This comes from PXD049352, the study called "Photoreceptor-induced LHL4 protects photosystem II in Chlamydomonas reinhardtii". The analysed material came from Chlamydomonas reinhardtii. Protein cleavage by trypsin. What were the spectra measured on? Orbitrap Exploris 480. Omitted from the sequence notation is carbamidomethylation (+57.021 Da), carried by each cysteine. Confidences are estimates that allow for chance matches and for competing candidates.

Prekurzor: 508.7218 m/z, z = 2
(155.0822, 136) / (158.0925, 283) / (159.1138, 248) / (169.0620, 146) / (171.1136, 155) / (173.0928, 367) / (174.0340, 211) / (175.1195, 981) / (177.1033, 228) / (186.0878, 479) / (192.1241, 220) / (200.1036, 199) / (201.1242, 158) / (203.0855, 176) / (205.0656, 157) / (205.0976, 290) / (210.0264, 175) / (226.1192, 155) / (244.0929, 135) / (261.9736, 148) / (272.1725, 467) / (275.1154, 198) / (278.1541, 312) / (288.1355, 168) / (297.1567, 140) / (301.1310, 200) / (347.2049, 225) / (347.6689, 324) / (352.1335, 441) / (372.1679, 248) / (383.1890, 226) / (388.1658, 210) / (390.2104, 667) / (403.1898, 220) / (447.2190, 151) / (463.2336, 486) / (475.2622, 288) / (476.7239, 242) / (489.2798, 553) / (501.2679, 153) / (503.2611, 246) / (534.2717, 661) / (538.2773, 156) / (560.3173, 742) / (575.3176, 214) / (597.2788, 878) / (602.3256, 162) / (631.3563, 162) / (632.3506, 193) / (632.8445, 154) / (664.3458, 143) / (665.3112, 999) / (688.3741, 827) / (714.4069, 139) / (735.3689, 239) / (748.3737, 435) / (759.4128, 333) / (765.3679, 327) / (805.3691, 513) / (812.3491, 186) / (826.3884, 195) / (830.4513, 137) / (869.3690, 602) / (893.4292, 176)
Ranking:
* FGM[Oxidation]MAGQMK, probability 0.98
Mods: oxidation on M3; Calculated monoisotopic mass: 1015.4289 Da; Error: +0.1 ppm; Explained intensity: 27%; Cleavages seen: 6 of 8
Peak labels: y2 (278.1541); y4 (463.2336); y5 (534.2717); y6 (665.3112); y7 (812.3491); y8 (869.3690); b2 (205.0976); b3 (352.1335); y8-CH4SO (805.3691); b3-CH4SO (288.1355); a2 (177.1033); precursor-CH4SO^2 (476.7239); MAGQ internal (388.1658)
Further peaks fit a co-eluting peptide: YHAPAGPAAGAAVSAGR (3+), giving y1 (175.1195); b2 (301.1310); b3 (372.1679); y4 (390.2104); y5 (489.2798); y6 (560.3173); b6 (597.2788); y7 (631.3563); y8 (688.3741); y9 (759.4128); b8 (765.3679); y10 (830.4513); b10 (893.4292)